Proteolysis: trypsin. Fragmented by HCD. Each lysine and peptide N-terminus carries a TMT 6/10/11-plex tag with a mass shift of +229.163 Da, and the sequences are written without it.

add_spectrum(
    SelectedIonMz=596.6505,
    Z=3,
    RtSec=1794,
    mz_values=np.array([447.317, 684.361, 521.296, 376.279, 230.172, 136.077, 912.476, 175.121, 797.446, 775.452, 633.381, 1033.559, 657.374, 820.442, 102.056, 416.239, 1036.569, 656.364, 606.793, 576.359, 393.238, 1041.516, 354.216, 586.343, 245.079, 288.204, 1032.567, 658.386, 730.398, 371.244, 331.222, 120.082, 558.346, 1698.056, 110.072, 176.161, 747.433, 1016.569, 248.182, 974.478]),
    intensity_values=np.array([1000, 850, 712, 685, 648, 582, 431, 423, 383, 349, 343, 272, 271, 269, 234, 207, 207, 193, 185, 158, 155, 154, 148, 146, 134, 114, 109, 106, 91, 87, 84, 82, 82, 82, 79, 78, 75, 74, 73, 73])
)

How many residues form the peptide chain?
It has 11 residues.

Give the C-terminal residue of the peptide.
Lysine, symbol K.

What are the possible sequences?
* YQYIDENGEAK: 99%

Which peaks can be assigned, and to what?
447.317 → y2+
684.361 → b3+
521.296 → b2+
376.279 → y1+
230.172 → tag ion
136.077 → imm. Y
912.476 → b5+
797.446 → b4+
633.381 → y4+
102.056 → imm. E
656.364 → a3+
576.359 → y3+
393.238 → b1+
1041.516 → b6+
245.079 → DE internal
730.398 → y5-NH3+
558.346 → y3-H2O+
747.433 → y5+
974.478 → y7-NH3+